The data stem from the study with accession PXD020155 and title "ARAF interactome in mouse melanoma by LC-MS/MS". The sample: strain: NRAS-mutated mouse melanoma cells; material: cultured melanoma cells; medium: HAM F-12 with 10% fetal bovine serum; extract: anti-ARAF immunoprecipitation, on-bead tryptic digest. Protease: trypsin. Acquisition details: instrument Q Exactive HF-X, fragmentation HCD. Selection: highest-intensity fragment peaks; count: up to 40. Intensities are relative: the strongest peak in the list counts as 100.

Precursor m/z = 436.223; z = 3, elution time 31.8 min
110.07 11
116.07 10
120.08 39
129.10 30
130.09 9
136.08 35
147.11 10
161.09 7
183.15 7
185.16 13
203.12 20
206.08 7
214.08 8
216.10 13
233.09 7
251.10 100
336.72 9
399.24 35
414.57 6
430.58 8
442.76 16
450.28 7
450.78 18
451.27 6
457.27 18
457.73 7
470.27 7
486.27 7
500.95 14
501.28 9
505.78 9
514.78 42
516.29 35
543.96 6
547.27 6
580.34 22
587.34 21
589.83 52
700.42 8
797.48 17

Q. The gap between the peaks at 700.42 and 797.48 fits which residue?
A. The observed gap, 97.06, agrees with the residue mass of proline (P), 97.05.

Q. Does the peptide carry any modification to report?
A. No, nothing to report.

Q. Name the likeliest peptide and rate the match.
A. DYGSSPLHRFK
Confidence in the match: very high, 99%

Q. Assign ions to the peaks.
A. a2 = 251.10 | y9(2+) = 514.78 | F immonium = 120.08 | y6(2+) = 399.24 | Y immonium = 136.08 | y1-18 = 129.10 | y4 = 587.34 | y6 = 797.48 | y7(2+) = 442.76 | H immonium = 110.07 | y1 = 147.11 | y9-18(2+) = 505.78 | y1-17 = 130.09 | y5 = 700.42 | y8(2+) = 486.27 | y3 = 450.28

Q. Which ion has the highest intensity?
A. m/z 251.10 corresponds to a2, i.e. the first 2 residues (DY), charge 1+, minus CO.

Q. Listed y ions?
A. y1, y3, y4, y5, y6, y7, y8 and y9.

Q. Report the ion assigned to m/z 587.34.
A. It is y4 at m/z 587.34: the last 4 residues (HRFK), charge 1+.